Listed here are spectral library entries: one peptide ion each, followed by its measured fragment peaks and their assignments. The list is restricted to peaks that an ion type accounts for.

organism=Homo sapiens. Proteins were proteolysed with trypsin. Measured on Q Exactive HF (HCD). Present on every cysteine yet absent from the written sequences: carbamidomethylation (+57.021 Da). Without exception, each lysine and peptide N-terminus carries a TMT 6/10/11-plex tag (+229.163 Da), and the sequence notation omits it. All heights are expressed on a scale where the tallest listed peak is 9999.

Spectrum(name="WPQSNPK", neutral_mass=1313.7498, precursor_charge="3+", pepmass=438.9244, moz=[159.092, 202.083, 226.119, 230.170, 237.168, 376.276, 388.255, 416.250, 473.329, 513.302, 613.367, 641.361, 674.402, 700.398, 710.382, 728.392], intensity=[425, 223, 1027, 9999, 1755, 5634, 2429, 9340, 8363, 301, 549, 1186, 168, 289, 410, 351], ann=["immonium W", "internal SN", "internal PQ", "intact tag", "y2++", "y1", "a1", "b1", "y2", "b2", "a3", "b3", "y4", "a4", "b4-H2O", "b4"])
Probability correct: 0.99